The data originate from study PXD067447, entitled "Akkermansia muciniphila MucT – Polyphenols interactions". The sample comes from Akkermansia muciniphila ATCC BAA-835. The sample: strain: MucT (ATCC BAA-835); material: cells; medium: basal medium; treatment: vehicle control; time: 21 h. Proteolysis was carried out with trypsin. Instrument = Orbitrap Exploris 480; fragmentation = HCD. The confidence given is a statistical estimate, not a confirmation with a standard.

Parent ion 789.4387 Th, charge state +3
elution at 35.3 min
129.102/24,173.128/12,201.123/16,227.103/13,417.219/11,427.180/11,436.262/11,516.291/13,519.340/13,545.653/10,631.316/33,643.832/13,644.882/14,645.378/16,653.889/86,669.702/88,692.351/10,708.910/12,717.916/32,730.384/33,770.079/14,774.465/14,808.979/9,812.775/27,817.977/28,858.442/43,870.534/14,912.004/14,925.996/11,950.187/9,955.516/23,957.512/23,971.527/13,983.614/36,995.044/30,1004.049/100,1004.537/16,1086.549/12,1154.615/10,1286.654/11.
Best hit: KLVSIISELPEAEVQVDVNQR 99%
Elemental formula: C103H176N28O35
Mass error: +3.8 ppm
Bond coverage: 10 of 20
From protein: Beta sliding clamp (Amuc_0816, B2UQB4)
Order taken from the database: K1-E8, E11-A12, N19-R21
Ion assignments: 417.219 y3, 427.180 internal PEAE, 516.291 y4, 631.316 y5, 643.832 y11(2+), 692.351 y12(2+), 730.384 y6, 858.442 y7, 870.534 b8, 925.996 b17(2+), 957.512 y8, 983.614 b9, 1004.537 y18-H2O(2+), 1086.549 y9, 1286.654 y11